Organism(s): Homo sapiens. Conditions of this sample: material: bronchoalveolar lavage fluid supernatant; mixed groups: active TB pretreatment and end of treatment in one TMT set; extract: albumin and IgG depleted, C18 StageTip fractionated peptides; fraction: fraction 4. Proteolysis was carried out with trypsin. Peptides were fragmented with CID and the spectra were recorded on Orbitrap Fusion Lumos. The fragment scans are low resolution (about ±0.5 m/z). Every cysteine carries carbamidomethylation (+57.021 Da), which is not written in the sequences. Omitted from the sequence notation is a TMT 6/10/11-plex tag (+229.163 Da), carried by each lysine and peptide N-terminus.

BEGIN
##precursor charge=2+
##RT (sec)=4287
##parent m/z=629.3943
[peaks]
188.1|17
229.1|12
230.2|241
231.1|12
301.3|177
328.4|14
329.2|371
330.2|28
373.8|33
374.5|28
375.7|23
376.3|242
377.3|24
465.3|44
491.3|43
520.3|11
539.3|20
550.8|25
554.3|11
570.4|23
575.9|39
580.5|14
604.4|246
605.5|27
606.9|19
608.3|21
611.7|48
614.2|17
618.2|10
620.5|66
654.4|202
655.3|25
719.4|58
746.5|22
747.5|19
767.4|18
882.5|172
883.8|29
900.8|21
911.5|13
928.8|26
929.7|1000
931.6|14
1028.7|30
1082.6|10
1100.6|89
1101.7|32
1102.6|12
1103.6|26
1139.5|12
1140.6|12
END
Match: VPIDIDK 98%
Monoisotopic mass: 1256.7746 Da | Precursor mass error: -0.4 ppm | Explained intensity: 73% | Backbone bonds with an ion: 5 of 6 | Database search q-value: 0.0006 | Protein match: Nucleobindin-2 (NUCB2, P80303) | Species: Homo sapiens | Stretches of unproven order: P2-I3
Fragment matches:
ion	m/z
a(1)	301.3
b(1)	329.2
y(1)	376.3
y(1) isotope	377.3
y(6)²⁺	465.3
y(2)	491.3
b(3)	539.3
y(3)	604.4
y(3) isotope	605.5
precursor-H2O²⁺	620.5
b(4)	654.4
b(4) isotope	655.3
y(4)	719.4
b(6)	882.5
y(6)-H2O	911.5
y(6)	929.7